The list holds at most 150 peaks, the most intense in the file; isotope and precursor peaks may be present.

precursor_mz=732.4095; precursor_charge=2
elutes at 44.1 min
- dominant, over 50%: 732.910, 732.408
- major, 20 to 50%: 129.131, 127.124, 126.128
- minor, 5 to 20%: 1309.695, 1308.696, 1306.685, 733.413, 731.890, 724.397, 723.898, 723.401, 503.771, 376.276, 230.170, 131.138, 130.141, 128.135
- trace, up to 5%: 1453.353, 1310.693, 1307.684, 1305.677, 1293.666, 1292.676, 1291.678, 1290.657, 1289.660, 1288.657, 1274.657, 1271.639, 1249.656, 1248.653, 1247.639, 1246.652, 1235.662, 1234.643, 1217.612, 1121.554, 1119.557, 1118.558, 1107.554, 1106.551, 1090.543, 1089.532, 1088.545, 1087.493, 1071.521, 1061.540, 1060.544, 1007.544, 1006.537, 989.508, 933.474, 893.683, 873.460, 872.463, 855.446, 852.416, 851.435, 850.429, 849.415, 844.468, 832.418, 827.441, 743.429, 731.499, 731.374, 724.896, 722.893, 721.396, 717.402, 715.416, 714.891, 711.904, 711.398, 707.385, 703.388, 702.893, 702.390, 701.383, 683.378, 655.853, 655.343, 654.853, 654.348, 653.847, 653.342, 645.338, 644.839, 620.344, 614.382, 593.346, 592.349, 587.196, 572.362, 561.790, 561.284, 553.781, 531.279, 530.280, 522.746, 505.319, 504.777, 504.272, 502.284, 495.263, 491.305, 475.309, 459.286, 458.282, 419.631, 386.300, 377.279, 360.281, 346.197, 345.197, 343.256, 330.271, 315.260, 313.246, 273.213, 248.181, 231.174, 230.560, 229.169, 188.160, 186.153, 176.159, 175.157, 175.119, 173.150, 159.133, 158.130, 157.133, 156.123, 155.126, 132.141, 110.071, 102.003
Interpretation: (tmt)-LDREESEK(tmt)
Reliability: very strong, 99%
Mods: a TMT 6/10/11-plex tag on the N-terminus and a TMT 6/10/11-plex tag on K8; Matched intensity: 76%; Backbone bonds with an ion: 7 of 7; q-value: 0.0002; Neutral mass: 1462.804 Da; Stretches of unproven order: none
Peak labels:
| m/z | ion |
|---|---|
| 376.28 | y1 |
| 505.32 | y2 |
| 592.35 | y3 |
| 721.40 | y4 |
| 850.43 | y5 |
| 1006.54 | y6 |
| 503.77 | y6²⁺ |
| 1121.55 | y7 |
| 561.28 | y7²⁺ |
| 343.26 | b1 |
| 458.28 | b2 |
| 614.38 | b3 |
| 743.43 | b4 |
| 872.46 | b5 |
| 1088.55 | b7 |
| 832.42 | y5-H2O |
| 989.51 | y6-NH3 |
| 495.26 | y6-NH3²⁺ |
| 855.45 | b5-NH3 |
| 1071.52 | b7-NH3 |
| 315.26 | a1 |
| 844.47 | a5 |
| 1060.54 | a7 |
| 723.40 | precursor-H2O²⁺ |
| 723.90 | precursor-NH3²⁺ |
| 732.41 | precursor²⁺ |
| 230.17 | tag ion |
| 126.13 | tag reporter |
| 127.12 | tag reporter |
| 128.14 | tag reporter |
| 129.13 | tag reporter |
| 130.14 | tag reporter |
| 131.14 | tag reporter |
| 132.14 | tag reporter isotope |
| 231.17 | tag ion isotope |
| 377.28 | y1 isotope |
| 459.29 | b2 isotope |
| 504.27 | y6²⁺ isotope |
| 504.78 | y6²⁺ 2nd isotope |
| 561.79 | y7²⁺ isotope |
| 724.40 | precursor-NH3²⁺ isotope |
| 724.90 | precursor-NH3²⁺ 2nd isotope |
| 732.91 | precursor²⁺ isotope |
| 733.41 | precursor²⁺ 2nd isotope |
| 851.44 | y5 isotope |
| 873.46 | b5 isotope |
| 1007.54 | y6 isotope |
| 1061.54 | a7 isotope |

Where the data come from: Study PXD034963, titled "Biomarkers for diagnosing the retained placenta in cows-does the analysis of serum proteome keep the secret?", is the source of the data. The specimen is from Bos taurus. The sample: material: serum; time: 12-24 h after calving; mixed groups: retained placenta and physiologic puerperium samples plus pooled internal standard. The digesting enzyme was trypsin. Spectra from Q Exactive.